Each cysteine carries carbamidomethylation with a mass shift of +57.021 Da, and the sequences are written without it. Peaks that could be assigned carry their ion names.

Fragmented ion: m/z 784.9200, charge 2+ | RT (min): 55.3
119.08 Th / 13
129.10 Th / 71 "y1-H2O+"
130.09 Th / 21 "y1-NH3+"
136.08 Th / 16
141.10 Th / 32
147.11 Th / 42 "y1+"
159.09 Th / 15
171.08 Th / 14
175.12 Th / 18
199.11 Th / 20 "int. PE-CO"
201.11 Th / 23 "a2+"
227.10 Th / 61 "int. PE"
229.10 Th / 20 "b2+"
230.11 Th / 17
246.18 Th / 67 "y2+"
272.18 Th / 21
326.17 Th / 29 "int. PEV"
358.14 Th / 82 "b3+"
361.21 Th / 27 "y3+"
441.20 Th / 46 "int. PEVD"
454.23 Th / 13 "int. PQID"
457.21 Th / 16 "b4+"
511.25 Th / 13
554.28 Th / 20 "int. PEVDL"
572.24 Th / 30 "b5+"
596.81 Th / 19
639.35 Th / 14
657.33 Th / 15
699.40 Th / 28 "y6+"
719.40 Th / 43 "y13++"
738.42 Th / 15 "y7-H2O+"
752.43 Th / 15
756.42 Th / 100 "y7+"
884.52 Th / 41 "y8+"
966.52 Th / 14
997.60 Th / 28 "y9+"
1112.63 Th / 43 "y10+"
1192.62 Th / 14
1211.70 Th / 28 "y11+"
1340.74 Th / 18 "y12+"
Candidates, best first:
#1 MPEVDLKGPQIDVK	0.99
Mods: none; Chemical formula: C69H117N17O22S; Error: -1.6 ppm; Protein's organism: Homo sapiens

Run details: organism=Homo sapiens. Recorded for this sample: clinical group: histologically normal; time: adult; material: spinal cord; extract: basic reversed-phase peptide fractionation; method: basic reversed-phase fractionation, LTQ Orbitrap Elite; fraction: 09. Proteins were proteolysed with trypsin. MS/MS fragmentation: HCD.